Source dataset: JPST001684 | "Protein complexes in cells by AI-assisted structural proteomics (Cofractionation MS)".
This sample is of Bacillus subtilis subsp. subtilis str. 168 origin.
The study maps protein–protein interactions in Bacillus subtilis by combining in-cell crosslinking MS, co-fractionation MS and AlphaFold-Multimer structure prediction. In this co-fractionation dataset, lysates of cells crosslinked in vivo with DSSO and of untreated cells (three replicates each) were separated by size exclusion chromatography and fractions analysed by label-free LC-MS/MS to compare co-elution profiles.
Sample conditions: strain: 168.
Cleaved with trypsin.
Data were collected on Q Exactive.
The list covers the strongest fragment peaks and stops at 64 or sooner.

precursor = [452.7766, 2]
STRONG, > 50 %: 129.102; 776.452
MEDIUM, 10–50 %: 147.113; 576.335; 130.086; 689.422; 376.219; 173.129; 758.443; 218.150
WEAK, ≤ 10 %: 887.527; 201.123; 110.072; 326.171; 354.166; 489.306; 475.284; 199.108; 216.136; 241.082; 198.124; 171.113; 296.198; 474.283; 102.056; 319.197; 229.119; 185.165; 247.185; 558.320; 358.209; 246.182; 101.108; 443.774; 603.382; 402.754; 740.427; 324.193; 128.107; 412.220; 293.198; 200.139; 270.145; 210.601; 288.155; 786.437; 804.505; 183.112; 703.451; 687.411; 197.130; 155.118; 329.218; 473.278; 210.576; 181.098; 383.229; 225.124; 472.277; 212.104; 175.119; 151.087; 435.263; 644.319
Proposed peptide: KSISLGTAK - confident
Mods: none | Precursor error: -0.3 ppm | Matched intensity: 72% | Backbone bonds with an ion: 8 of 8 | Neutral mass: 903.539 Da | Order not fixed by the main ion series: none
Explained peaks:
147.113	y1
218.150	y2
319.197	y3
376.219	y4
489.306	y5
576.335	y6
689.422	y7
776.452	y8
216.136	b2
329.218	b3
687.411	b7
758.443	b8
129.102	y1-H2O
130.086	y1-NH3
200.139	y2-H2O
201.123	y2-NH3
358.209	y4-H2O
472.277	y5-NH3
558.320	y6-H2O
198.124	b2-H2O
199.108	b2-NH3
740.427	b8-H2O
101.108	a1
443.774	p-H2O^2
171.113	internal LG
270.145	internal SIS-H2O
288.155	internal SIS